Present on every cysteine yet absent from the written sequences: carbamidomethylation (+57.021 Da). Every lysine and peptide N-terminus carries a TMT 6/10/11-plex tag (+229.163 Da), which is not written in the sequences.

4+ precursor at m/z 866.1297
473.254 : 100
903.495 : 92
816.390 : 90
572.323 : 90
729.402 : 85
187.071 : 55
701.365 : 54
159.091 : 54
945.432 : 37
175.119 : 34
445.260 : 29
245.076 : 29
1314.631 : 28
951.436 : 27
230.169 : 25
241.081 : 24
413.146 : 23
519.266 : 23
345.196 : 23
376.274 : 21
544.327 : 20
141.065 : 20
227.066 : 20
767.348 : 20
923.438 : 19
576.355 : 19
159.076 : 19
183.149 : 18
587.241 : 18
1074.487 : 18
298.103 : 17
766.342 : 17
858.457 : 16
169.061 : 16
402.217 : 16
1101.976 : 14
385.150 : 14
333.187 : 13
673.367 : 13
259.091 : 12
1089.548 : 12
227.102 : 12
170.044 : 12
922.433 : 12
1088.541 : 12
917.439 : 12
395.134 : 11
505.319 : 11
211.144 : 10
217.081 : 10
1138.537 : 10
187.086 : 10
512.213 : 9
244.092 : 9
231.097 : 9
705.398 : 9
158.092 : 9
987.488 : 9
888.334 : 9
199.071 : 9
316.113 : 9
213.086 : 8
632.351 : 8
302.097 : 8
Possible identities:
* DGAVEDEEGEGEDGEERDPETEEPLWASR, probability 0.99
PTMs: only the fixed ones
Molecular formula: C139[13C]4H214N37[15N]O62
Calculated mass: 3460.4865 Da
Bonds covered: 16 of 28
Organism: Homo sapiens
Neutral mass: 3460.490 Da
What each peak is: 175.119 y1; 333.187 y3; 519.266 y4; 632.351 y5; 729.402 y6; 987.488 y8; 1088.541 y9; 1314.631 y11; 922.433 y15^2; 345.196 b1; 402.217 b2; 473.254 b3; 572.323 b4; 701.365 b5; 816.390 b6; 945.432 b7; 158.092 y1-NH3; 445.260 a3; 544.327 a4; 673.367 a5; 917.439 a7; 141.065 internal-AS-H2O; 159.076 internal-AS; 169.061 internal-EG-H2O; 183.149 internal-PL-CO; 187.071 internal-EG; 211.144 internal-PL; 213.086 internal-DP; 217.081 internal-ED-CO; 227.066 internal-ED-H2O; 227.102 internal-PE; 231.097 internal-ET; 241.081 internal-EE-H2O; 244.092 internal-GEG; 245.076 internal-ED; 259.091 internal-EE; 298.103 internal-EEG-H2O; 302.097 internal-GED; 316.113 internal-EEG; 159.091 Imm-W; 230.169 tag ion; 1089.548 y9+i

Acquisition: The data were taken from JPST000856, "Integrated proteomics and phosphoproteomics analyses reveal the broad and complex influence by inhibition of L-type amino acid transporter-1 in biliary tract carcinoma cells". organism=Homo sapiens. Experimental condition: strain: KKU-100; material: biliary tract cancer cells; extract: whole proteome. Proteolytic enzyme: trypsin. Instrument = Q Exactive.